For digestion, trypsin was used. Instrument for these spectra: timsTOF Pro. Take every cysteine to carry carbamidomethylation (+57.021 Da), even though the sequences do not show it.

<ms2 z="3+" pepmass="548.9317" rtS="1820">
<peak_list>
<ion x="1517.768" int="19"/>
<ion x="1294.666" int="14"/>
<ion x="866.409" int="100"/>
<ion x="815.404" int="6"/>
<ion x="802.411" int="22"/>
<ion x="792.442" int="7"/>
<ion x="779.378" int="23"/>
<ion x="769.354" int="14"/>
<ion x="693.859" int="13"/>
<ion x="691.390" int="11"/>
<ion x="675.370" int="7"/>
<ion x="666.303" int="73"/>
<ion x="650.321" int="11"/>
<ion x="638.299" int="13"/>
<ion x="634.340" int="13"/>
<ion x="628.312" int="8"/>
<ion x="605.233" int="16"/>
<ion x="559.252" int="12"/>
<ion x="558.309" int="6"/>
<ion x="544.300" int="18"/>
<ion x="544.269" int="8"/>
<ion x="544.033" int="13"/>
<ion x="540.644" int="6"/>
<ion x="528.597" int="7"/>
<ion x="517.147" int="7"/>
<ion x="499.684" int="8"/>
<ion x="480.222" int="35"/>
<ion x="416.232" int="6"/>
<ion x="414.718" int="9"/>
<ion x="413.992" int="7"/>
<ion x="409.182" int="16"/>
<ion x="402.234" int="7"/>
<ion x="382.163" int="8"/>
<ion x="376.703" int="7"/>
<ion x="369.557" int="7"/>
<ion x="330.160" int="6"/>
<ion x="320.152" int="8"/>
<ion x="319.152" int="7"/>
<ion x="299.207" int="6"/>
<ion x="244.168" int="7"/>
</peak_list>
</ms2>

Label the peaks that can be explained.
244.17 [y2+ +PK] | 402.23 [y4+ +SA] | 769.35 [y7+ +GYM(ox)] | 866.41 [y8+ +P] | 409.18 [b4+] | 480.22 [b5+ +A] | 666.30 [b6+ +W] | 779.38 [b7+ +L] | 802.41 [y8-CH4SO+]

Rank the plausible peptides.
AAHEAWLPGYM(ox)SAPK
Estimated confidence: very strong, 99%
Not ruled out: none